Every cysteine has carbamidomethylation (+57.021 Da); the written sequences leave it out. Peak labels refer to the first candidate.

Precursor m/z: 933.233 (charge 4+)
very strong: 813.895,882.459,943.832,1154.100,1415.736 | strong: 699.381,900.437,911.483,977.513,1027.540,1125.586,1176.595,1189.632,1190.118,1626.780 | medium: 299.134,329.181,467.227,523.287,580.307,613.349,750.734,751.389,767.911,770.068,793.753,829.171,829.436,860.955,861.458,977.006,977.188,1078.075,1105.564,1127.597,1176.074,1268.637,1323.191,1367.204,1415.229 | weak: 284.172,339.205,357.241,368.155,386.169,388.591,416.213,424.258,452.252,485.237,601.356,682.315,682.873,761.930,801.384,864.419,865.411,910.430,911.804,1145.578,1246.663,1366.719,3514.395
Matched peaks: y14^2 699.381 | y15^2 767.911 | y17^2 860.955 | y18^2 911.483 | y19^2 977.006 | y20^2 1027.540 | y22^2 1125.586 | y22^3 750.734 | y23^2 1154.100 | y24^2 1189.632 | y27^2 1323.191 | y27^3 882.459 | y28^2 1366.719 | y29^2 1415.229 | y29^3 943.832 | b3 329.181 | b4 416.213 | b8 801.384 | b9 900.437 | y23-NH3^2 1145.578 | int(SPN) 299.134 | int(PGLA) 339.205 | int(SPNS) 386.169 | int(PSPGL) 452.252 | int(PNSSV) 485.237 | int(PSPGLA) 523.287 | y17^2 M+1 861.458 | y19^2 M+1 977.513 | y29^2 M+1 1415.736
Candidates:
- TVQSPNSSVPSPGLAGPVTMTSVHPPIRSPSASSVGSR selected as M+1 (90%)
Elemental formula: C158H262N48O54S
Explained intensity: 64%
Protein's organism: Homo sapiens
Measured neutral mass: 3728.903 Da (M+1 peak)

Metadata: Source species: Homo sapiens. Enzyme: trypsin. Dissociation method: HCD.